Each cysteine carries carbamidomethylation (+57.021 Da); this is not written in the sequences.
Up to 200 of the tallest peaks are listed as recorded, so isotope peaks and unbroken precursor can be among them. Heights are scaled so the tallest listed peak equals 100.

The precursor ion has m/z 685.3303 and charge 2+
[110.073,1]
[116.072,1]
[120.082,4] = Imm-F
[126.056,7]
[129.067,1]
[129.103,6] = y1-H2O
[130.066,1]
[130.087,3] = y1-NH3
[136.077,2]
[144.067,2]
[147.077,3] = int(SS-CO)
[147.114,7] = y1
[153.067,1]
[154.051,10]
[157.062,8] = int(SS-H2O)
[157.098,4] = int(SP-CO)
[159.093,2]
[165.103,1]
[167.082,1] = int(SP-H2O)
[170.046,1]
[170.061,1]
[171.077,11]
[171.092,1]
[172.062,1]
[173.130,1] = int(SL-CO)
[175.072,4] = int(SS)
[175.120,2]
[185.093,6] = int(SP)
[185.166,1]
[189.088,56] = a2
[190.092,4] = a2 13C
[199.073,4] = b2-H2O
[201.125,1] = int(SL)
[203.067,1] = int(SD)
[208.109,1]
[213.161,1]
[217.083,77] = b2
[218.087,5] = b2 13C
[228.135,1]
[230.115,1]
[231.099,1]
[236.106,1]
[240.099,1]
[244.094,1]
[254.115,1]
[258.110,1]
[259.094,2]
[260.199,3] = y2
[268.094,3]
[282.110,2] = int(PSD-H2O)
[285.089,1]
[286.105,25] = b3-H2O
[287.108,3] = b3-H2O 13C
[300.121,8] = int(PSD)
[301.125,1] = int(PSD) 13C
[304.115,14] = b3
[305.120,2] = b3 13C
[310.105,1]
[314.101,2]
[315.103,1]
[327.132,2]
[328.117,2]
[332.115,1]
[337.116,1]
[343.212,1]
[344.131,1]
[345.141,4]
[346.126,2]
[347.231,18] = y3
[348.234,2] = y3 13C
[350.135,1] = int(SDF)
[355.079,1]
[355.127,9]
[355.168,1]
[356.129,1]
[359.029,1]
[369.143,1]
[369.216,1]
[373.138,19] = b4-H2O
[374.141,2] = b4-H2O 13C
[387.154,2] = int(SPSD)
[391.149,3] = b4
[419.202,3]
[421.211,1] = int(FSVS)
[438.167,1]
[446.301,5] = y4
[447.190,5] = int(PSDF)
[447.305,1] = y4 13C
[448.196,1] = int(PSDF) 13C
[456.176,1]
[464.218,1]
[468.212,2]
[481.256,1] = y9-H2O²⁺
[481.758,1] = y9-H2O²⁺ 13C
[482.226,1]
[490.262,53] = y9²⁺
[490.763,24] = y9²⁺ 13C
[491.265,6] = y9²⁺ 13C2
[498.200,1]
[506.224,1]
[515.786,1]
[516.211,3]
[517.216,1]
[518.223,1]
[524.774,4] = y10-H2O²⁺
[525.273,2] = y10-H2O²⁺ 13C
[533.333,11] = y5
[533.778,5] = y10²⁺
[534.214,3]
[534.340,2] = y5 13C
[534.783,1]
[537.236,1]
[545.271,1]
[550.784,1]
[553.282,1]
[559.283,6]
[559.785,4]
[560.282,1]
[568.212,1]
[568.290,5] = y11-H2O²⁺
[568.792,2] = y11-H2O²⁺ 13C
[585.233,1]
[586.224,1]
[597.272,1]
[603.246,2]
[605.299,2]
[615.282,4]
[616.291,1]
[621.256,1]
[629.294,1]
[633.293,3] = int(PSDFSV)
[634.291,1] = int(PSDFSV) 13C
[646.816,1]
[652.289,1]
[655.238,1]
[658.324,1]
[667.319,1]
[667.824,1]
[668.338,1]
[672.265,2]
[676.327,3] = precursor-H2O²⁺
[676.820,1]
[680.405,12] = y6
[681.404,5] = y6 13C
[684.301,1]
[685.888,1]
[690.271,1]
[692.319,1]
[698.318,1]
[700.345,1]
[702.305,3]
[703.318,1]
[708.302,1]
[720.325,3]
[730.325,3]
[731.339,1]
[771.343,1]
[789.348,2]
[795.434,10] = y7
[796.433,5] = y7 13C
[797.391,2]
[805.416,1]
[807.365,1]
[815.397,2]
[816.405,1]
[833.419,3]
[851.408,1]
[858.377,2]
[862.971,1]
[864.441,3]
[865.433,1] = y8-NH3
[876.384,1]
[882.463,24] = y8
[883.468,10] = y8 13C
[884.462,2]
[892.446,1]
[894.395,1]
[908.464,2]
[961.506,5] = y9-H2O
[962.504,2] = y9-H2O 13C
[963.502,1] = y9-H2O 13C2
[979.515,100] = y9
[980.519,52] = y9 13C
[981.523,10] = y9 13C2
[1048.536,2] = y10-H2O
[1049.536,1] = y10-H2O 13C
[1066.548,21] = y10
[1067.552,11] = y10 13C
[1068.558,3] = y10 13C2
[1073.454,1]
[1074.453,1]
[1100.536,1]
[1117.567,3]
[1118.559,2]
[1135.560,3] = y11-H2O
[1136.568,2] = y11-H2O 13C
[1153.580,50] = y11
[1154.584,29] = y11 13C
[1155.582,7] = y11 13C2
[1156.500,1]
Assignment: SESSPSDFSVSLK
ID confidence: almost certain, 99%
Competing matches: none found
Error: +3.8 ppm
Matched intensity: 81%
Backbone bonds with an ion: 11 of 12
Taxon: Homo sapiens
Neutral mass: 1368.646 Da
Residues whose order the peaks leave open: S1-E2

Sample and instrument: The sample material stems from Homo sapiens. Fragmentation was done with HCD.